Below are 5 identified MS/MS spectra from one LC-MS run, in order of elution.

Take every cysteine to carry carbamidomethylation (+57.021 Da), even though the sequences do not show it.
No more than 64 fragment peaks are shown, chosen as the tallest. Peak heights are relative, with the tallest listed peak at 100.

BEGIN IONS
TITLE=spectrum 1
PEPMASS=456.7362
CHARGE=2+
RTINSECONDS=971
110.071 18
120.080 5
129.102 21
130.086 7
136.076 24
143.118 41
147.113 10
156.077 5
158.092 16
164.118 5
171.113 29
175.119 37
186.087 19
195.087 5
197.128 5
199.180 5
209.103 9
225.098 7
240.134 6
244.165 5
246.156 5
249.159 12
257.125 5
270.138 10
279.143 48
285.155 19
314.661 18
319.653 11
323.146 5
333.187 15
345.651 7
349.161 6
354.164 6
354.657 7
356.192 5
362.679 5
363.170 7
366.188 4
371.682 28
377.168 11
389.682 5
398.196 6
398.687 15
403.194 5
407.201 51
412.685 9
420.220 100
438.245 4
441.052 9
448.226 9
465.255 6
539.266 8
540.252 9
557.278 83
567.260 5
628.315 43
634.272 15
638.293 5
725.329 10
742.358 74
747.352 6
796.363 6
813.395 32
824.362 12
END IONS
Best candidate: VANAHSSAR - 99%
PTMs: none
Protein match: Perilipin-4 (PLIN4, Q96Q06)
Species: Homo sapiens
Neutral mass: 911.458 Da
Matched peaks:
Imm-H 110.071
a2 143.118
y1-NH3 158.092
b2 171.113
y1 175.119
int(AN) 186.087
int(AH) 209.103
int(HS) 225.098
y2 246.156
int(ANA) 257.125
y5-H2O^2 270.138
y5^2 279.143
b3 285.155
y6^2 314.661
int(NAH) 323.146
y3 333.187
b4 356.192
y7-H2O^2 362.679
y7-NH3^2 363.170
y7^2 371.682
y8-H2O^2 398.196
y8-NH3^2 398.687
y4-NH3 403.194
y8^2 407.201
y4 420.220
p-NH3^2 448.226
y5-H2O 539.266
y5-NH3 540.252
y5 557.278
y6 628.315
y7-NH3 725.329
y7 742.358
y8-NH3 796.363
y8 813.395

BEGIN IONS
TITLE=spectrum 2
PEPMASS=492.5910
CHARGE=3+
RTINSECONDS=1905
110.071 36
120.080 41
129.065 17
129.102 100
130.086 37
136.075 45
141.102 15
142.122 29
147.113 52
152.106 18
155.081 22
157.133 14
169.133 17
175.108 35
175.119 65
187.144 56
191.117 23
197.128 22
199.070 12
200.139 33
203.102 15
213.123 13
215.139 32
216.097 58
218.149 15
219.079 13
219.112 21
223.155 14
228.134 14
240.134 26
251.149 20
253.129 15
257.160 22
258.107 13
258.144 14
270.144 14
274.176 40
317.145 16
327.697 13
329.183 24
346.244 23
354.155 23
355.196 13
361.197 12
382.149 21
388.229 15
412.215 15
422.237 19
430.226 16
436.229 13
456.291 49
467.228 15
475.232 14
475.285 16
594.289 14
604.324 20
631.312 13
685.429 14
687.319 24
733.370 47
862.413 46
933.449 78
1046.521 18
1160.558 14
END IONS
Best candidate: LTTNLAEEEEKAK - 99%
PTMs: none
Protein match: Myosin-11 (MYH11, P35749)
Species: Homo sapiens
Neutral mass: 1474.751 Da
Matched peaks:
y1-H2O 129.102
y1-NH3 130.086
y1 147.113
a2 187.144
b2-H2O 197.128
y2-H2O 200.139
b2 215.139
y2 218.149
int(TTN) 317.145
int(TNL) 329.183
y3 346.244
b4-H2O 412.215
b4 430.226
y8^2 467.228
y4 475.285
y5 604.324
y11^2 631.312
y6 733.370
y7 862.413
y8 933.449
y9 1046.521

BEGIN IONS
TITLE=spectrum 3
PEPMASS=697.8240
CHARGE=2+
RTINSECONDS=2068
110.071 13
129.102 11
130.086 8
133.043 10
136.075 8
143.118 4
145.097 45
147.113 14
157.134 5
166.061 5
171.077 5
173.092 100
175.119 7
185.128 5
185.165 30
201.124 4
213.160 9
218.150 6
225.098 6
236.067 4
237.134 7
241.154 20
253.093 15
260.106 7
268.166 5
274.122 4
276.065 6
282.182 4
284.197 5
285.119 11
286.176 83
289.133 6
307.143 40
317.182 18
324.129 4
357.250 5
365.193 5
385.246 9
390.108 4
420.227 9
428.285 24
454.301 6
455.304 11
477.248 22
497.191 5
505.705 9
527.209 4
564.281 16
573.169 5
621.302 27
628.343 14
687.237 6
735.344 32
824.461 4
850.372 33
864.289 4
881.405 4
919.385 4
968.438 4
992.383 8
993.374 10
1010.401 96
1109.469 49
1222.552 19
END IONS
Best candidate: TALVCDNGSGLCK - 99%
PTMs: only the fixed ones
Neutral mass: 1393.633 Da
Matched peaks:
y1-H2O 129.102
y1-NH3 130.086
Imm-C(cam) 133.043
a2 145.097
y1 147.113
int(AL-CO) 157.134
b2 173.092
int(AL) 185.128
int(LV-CO) 185.165
int(LV) 213.160
int(VC) 260.106
b3-H2O 268.166
int(LC) 274.122
int(CD) 276.065
int(ALV) 284.197
b3 286.176
y2-H2O 289.133
y2 307.143
a4 357.250
b4 385.246
int(CDN) 390.108
y3 420.227
y4 477.248
y9-NH3^2 497.191
y9^2 505.705
y5 564.281
y6 621.302
y7 735.344
y8 850.372
y9-H2O 992.383
y9-NH3 993.374
y9 1010.401
y10 1109.469
y11 1222.552

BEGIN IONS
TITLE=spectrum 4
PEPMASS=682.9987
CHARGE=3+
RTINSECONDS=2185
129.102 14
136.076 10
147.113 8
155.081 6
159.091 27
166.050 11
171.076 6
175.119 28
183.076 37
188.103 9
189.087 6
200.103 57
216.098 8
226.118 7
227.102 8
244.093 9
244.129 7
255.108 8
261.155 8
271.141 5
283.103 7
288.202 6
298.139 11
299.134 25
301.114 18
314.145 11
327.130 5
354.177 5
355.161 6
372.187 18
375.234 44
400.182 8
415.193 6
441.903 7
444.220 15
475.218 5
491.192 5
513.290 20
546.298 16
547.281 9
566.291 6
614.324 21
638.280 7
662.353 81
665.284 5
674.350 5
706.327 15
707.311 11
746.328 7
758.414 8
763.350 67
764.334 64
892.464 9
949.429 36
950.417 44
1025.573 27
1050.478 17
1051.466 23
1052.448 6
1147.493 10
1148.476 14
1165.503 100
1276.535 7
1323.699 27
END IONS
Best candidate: [+42.0106]-DLVWKAQNTWGCGNSLR - 98%
PTMs: acetylation on the N-terminus
Protein match: Prelamin-A/C (LMNA, P02545)
Species: Homo sapiens
Neutral mass: 2045.974 Da
Matched peaks:
Imm-W 159.091
y1 175.119
y2 288.202
int(AQN) 314.145
int(GNSL) 372.187
y3 375.234
int(AQNT) 415.193
y8^2 475.218
y5 546.298
y11-NH3^2 638.280
y6 706.327
y7-NH3 746.328
y7 763.350
y8 949.429
y9 1050.478
y10-NH3 1147.493

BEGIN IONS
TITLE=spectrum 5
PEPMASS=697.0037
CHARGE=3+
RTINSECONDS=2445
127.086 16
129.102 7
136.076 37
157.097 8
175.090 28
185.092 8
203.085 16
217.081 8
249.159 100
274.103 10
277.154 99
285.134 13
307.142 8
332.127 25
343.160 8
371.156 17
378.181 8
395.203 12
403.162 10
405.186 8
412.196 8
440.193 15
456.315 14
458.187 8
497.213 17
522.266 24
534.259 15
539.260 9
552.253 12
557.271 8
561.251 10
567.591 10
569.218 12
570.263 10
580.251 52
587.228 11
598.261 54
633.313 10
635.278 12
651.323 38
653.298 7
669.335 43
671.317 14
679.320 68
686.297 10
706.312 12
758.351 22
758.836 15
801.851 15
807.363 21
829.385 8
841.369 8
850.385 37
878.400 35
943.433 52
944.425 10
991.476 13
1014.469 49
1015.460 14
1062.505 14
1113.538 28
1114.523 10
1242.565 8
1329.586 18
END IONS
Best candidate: LYIPSGESEVAGGASHSSGQR - 99%
PTMs: none
Protein match: Synemin (SYNM, O15061)
Species: Homo sapiens
Neutral mass: 2087.989 Da
Matched peaks:
Imm-Y 136.076
a2 249.159
int(SGE) 274.103
b2 277.154
int(PSGE) 371.156
int(PSGES) 458.187
y5 534.259
y12^2 557.271
int(PSGESE) 587.228
y6 671.317
y7 758.351
y17^2 801.851
y8 829.385
y18-H2O^2 841.369
y18^2 850.385
y10 943.433
y11 1014.469
y12 1113.538
y13 1242.565

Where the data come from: The sample originates from Homo sapiens. Conditions of this sample: clinical group: histologically normal; time: adult; material: prostate; extract: basic reversed-phase peptide fractionation; method: basic reversed-phase fractionation, LTQ Orbitrap Elite; fraction: 24. Precursor fragmentation: HCD.